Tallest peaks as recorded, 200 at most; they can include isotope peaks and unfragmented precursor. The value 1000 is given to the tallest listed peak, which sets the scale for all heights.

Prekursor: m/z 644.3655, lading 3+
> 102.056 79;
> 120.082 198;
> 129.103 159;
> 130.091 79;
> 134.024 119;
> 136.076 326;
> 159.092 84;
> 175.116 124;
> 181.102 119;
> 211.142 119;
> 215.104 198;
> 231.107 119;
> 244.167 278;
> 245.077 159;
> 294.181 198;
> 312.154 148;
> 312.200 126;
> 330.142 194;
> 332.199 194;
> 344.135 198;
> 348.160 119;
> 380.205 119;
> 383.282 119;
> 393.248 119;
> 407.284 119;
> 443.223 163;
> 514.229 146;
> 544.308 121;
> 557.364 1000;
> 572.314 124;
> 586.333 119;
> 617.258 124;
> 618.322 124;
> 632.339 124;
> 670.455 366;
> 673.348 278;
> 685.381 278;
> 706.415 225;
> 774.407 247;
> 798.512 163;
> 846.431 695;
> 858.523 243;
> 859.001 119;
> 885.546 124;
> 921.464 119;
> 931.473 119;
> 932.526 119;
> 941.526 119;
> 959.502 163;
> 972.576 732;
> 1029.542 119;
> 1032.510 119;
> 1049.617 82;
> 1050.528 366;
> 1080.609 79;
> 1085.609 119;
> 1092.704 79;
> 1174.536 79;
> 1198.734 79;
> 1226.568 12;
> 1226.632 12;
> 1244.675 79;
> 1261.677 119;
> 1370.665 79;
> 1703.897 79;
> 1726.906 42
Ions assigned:
mz,ion
557.364,y5
670.455,y6
798.512,y7
885.546,y8
972.576,y9
1198.734,y11
859.001,y15²⁺
215.104,b2
846.431,b7
959.502,b8
129.103,y1-H2O
941.526,b8-H2O
1029.542,b9-NH3
102.056,Imm-E
120.082,Imm-F
Call: VDEFKNLLSSQLPTLVK (99%)
PTMs: none; Calculated mass: 1930.0775 Da; Precursor mass error: -1.5 ppm; Bond coverage: 8 of 16; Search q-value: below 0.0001; Observed mass: 1930.075 Da; Order not shown by the fragments: V1-D2, E3-N6, P13-K17

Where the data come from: Sample organism: Cyprinus carpio. Sample conditions: material: skin mucus; treatment: Ichthyophthirius multifiliis exposure by cohabitation; time: 1 day post-exposure; group: exposed 1 day. Protein digestion was performed with trypsin. MS/MS acquired on TripleTOF 5600.